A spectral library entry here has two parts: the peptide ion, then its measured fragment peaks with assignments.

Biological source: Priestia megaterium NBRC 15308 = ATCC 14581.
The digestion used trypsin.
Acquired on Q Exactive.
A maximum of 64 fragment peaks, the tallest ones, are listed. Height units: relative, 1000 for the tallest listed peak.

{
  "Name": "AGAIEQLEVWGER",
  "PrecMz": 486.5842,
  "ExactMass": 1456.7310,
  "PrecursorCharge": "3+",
  "productMz": [101.0714, 102.0553, 105.0785, 107.0856, 112.0871, 116.0712, 119.0853, 120.0813, 127.0860, 129.0659, 129.1024, 130.0650, 130.0863, 132.0806, 135.0801, 136.0756, 147.0766, 147.1124, 155.0810, 157.1329, 158.0922, 159.0777, 159.0914, 170.0600, 175.1190, 183.1125, 185.1288, 187.0872, 197.1287, 200.1026, 201.1231, 207.0446, 209.8893, 215.1382, 227.0469, 227.1024, 240.0976, 240.1340, 242.1473, 243.1344, 258.1083, 260.1966, 265.6211, 268.1638, 283.1399, 285.1916, 311.1343, 313.1869, 326.1434, 335.1781, 352.0703, 353.1021, 361.1819, 371.1909, 373.1534, 424.2168, 513.2058, 530.2362, 547.2614, 552.2863, 646.3297, 767.8220, 775.3662, 1307.7397],
  "ab": [57, 232, 52, 104, 70, 65, 146, 174, 129, 253, 289, 209, 138, 170, 241, 105, 51, 68, 183, 168, 159, 79, 771, 306, 956, 145, 69, 113, 186, 261, 71, 87, 54, 157, 60, 62, 168, 99, 126, 212, 145, 110, 285, 63, 71, 225, 104, 115, 70, 54, 112, 80, 774, 94, 57, 66, 117, 101, 1000, 62, 357, 64, 120, 65],
  "ann": ["a2", "immonium E", "", "", "immonium R-NH3", "", "", "", "", "b2", "", "", "", "", "", "", "", "", "", "int AI-CO", "y1-NH3", "", "immonium W", "", "y1", "", "int AI", "", "", "b3", "", "", "", "int IE-CO", "", "", "int EQ-H2O", "", "int QL", "int IE", "int EQ", "", "y4-NH3²⁺", "", "", "a4", "", "b4", "", "", "", "", "y3", "int IEQ", "", "b5-H2O", "", "y4-NH3", "y4", "", "y5", "", "y6", ""]
}
Estimated confidence: 0.99

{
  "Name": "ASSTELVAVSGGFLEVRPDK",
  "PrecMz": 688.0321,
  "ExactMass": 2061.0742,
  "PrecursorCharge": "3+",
  "productMz": [143.0812, 143.1175, 147.1127, 153.0660, 159.0762, 159.0913, 171.0765, 171.1125, 174.7117, 175.1187, 181.0974, 185.1651, 187.1079, 187.1438, 193.0977, 201.1233, 213.1591, 215.1387, 217.1348, 228.0974, 231.0972, 240.0975, 240.1366, 243.1335, 255.9740, 256.0916, 258.1439, 282.1078, 284.1965, 288.2018, 296.1966, 300.1192, 321.1561, 324.1913, 341.1828, 344.1833, 369.1803, 369.9552, 395.1902, 413.2001, 428.4673, 462.2404, 468.2557, 486.2645, 515.2934, 597.2950, 614.3611, 652.3496, 710.3774, 737.3978, 737.9086, 743.3994, 789.2278, 825.9556, 856.4874, 971.4789, 1058.5199, 1060.5754, 1076.5305, 1117.6025, 1204.6296, 1303.6980, 1374.7439, 1864.1252],
  "ab": [49, 152, 132, 67, 137, 65, 132, 183, 41, 129, 56, 139, 79, 169, 140, 52, 136, 93, 40, 40, 88, 47, 43, 60, 63, 58, 69, 114, 190, 53, 91, 150, 53, 86, 55, 99, 61, 44, 52, 58, 44, 49, 45, 77, 132, 57, 311, 129, 113, 116, 58, 335, 44, 44, 250, 104, 194, 129, 89, 338, 1000, 59, 428, 50],
  "ann": ["", "int VA-CO", "y1", "", "b2", "", "", "int VA", "", "", "", "int LV-CO", "int VS", "", "", "", "int LV", "int EL-CO", "", "b3-H2O", "int TE", "", "", "int EL", "", "", "int AVS", "", "int LVA", "", "", "", "", "", "y3-H2O", "int TEL", "", "", "", "", "", "", "int VRPD", "", "y4", "", "y5", "y12²⁺", "", "", "", "y6", "", "", "y7", "", "", "y9", "", "y10", "y11", "y12", "y13", ""]
}
Estimated confidence: 0.99

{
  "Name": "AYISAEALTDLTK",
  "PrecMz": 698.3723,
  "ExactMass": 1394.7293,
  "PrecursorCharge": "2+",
  "productMz": [119.0491, 120.0809, 129.1022, 130.0645, 130.0862, 134.9924, 136.0757, 147.1126, 155.1176, 157.1339, 159.0762, 175.1189, 183.1127, 185.1299, 193.0962, 197.1286, 201.0869, 201.1233, 207.1126, 230.1505, 235.1075, 243.6438, 248.1606, 330.1660, 361.2450, 476.2686, 577.3223, 604.7229, 761.4340, 890.4755, 1048.5360, 1142.5448, 1416.9513],
  "ab": [41, 63, 157, 71, 52, 39, 1000, 70, 32, 55, 51, 48, 35, 44, 37, 60, 44, 120, 825, 26, 446, 25, 47, 35, 42, 57, 53, 29, 61, 29, 92, 28, 33],
  "ann": ["", "", "y1-H2O", "", "y1-NH3", "", "immonium Y", "y1", "", "int AL-CO", "int SA", "", "int IS-H2O", "int AL", "", "", "int AE", "int IS", "a2", "y2-H2O", "b2", "", "y2", "int LTD", "y3", "y4", "y5", "", "y7", "y8", "y10", "", ""]
}
Estimated confidence: 0.99

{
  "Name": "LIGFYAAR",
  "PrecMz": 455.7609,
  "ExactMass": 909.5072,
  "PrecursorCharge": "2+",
  "productMz": [67.1263, 67.1303, 69.0706, 70.0658, 72.0814, 84.0449, 84.0812, 86.0718, 86.0969, 87.0443, 87.0560, 89.0602, 99.0442, 102.0554, 104.0534, 111.0444, 112.0507, 114.0665, 115.0868, 120.0808, 129.1022, 130.0648, 130.0862, 133.0858, 136.0756, 143.0814, 143.1175, 147.1129, 158.0919, 169.1331, 171.1124, 173.0553, 175.1191, 177.0017, 177.1014, 193.0981, 197.1287, 198.0877, 199.1804, 227.1748, 317.1924, 480.2543, 684.3421],
  "ab": [24, 20, 21, 101, 132, 27, 82, 34, 1000, 21, 16, 40, 12, 14, 22, 10, 64, 11, 245, 101, 70, 10, 28, 14, 49, 100, 12, 21, 10, 13, 18, 13, 49, 12, 10, 10, 12, 13, 351, 34, 10, 11, 14],
  "ann": ["", "", "", "", "", "", "", "", "immonium L/I", "", "", "", "", "", "", "", "", "", "int AA-CO", "immonium F", "", "", "", "", "immonium Y", "int AA", "int IG-CO", "", "y1-NH3", "", "int IG", "", "y1", "", "", "", "", "", "a2", "b2", "y3", "y4", "y6"]
}
Estimated confidence: 0.90

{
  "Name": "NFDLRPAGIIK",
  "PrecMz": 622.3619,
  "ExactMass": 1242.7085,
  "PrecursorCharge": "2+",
  "productMz": [86.0969, 87.0444, 89.0600, 91.0547, 97.7540, 99.0442, 101.0714, 103.0545, 104.0531, 111.0445, 120.0810, 129.1022, 130.0649, 130.0862, 133.0861, 136.0755, 137.0594, 147.1129, 155.0697, 175.1186, 199.0963, 215.1582, 217.0969, 218.8088, 226.1198, 228.3272, 234.1231, 243.1215, 254.1127, 260.1969, 262.1191, 340.7934, 353.2531, 377.1490, 434.2910, 580.3946, 608.3896, 820.3297, 871.4398, 956.5320, 984.5286, 985.5352, 1024.8838, 1098.3506],
  "ab": [1000, 54, 283, 46, 36, 55, 51, 50, 77, 134, 310, 651, 125, 568, 327, 173, 116, 583, 153, 133, 113, 46, 119, 68, 46, 48, 240, 55, 84, 155, 82, 52, 50, 73, 119, 171, 169, 53, 185, 125, 59, 59, 58, 54],
  "ann": ["immonium L/I", "", "", "", "", "", "", "", "", "", "immonium F", "y1-H2O", "", "y1-NH3", "", "", "", "y1", "", "", "", "", "", "", "int PAG", "", "a2", "", "", "y2", "b2", "", "", "b3", "y8²⁺", "", "", "", "b8", "a9", "b9", "b9 iso1", "", ""]
}
Estimated confidence: 0.98